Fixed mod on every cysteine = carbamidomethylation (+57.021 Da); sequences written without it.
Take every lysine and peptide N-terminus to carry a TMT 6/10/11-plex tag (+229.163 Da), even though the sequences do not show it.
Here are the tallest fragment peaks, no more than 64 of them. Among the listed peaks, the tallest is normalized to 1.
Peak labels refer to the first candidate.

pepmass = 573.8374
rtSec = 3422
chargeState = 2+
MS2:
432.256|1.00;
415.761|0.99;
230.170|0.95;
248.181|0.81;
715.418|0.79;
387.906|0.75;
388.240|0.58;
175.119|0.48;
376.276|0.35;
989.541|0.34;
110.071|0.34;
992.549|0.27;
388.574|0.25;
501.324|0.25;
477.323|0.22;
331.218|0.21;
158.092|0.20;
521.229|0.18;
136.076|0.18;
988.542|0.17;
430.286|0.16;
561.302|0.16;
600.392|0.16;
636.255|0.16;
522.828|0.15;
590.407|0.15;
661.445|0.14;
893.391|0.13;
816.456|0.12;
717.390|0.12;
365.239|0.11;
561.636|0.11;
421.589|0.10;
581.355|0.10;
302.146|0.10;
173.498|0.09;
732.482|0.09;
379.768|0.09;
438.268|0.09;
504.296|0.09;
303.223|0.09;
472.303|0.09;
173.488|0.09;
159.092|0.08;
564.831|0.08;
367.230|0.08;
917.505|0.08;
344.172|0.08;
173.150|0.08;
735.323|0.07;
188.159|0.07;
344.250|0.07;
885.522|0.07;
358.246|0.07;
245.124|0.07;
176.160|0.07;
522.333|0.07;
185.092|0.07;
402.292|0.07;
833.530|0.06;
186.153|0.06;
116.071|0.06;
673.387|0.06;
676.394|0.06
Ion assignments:
y1-NH3	158.092
y1	175.119
intact tag	230.170
y2-NH3	245.124
y3-NH3	302.146
a1	303.223
b1	331.218
a2	402.292
b2	430.286
y4	432.256
b3	501.324
prec-H2O 2+	564.831
b4	600.392
b5	715.418
y7	717.390
y8	816.456
b7	885.522
Match: TVAVDLGSR (near certain)
PTMs: only the fixed ones
Intensity explained: 36%
Backbone bonds with an ion: 7 of 8
Residues the ladder does not order: L6-G7

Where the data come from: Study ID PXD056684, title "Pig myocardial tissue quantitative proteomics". Species sampled: Sus scrofa domesticus. Sample conditions: strain: Large White; material: myocardial tissue. The protease here was trypsin. Mass spectrometer Orbitrap Fusion, fragmentation HCD.